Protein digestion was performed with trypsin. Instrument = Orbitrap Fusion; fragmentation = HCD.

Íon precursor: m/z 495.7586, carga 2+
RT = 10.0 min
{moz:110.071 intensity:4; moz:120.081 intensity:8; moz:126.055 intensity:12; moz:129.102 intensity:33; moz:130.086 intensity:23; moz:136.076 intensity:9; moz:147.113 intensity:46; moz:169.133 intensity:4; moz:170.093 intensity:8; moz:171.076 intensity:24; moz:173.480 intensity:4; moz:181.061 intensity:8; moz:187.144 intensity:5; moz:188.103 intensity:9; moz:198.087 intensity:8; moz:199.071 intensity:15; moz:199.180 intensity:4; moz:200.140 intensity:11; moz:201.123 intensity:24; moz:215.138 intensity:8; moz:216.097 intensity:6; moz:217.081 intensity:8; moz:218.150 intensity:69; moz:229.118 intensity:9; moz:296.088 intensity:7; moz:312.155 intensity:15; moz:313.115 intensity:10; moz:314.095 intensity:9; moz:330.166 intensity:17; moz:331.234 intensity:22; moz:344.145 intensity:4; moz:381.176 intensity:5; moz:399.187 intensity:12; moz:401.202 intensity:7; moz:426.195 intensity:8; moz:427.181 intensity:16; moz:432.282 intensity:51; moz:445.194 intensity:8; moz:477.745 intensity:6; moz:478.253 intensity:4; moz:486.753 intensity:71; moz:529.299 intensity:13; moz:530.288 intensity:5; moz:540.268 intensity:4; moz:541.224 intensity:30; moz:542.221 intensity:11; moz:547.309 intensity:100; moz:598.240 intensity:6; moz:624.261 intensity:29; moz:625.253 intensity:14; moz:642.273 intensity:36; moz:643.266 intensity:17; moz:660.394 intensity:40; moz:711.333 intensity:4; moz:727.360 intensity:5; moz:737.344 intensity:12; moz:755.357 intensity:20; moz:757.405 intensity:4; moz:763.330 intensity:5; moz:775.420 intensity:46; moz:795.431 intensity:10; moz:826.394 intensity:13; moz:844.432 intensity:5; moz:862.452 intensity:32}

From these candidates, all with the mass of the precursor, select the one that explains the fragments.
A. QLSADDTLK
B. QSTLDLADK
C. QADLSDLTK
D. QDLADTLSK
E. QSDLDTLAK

E
b and y ions matched: 2 for A, 4 for B, 2 for C, 2 for D and 9 for E.

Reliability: very strong
Peaks accounted for:
y5: 547.309
prec-H2O²⁺: 486.753
y2: 218.150
y4: 432.282
y1: 147.113
y7: 775.420
y6: 660.394
b6-H2O: 642.273
y1-H2O: 129.102
y8: 862.452
b5-H2O: 541.224
y2-NH3: 201.123
y1-NH3: 130.086
y3: 331.234
b7-H2O: 755.357
internal LDT: 330.166
b4-NH3: 427.181
b2-NH3: 199.071
internal LDT-H2O: 312.155
y5-H2O: 529.299
b8-H2O: 826.394
y2-H2O: 200.140
b3-H2O: 313.115
internal DL: 229.118
a2: 188.103
b3-NH3: 314.095
internal DLDT: 445.194
b4-H2O: 426.195
b2-H2O: 198.087
internal TL: 215.138
internal DT: 217.081
internal DTLA: 401.202
b2: 216.097
internal TL-CO: 187.144
internal DLD: 344.145
y7-H2O: 757.405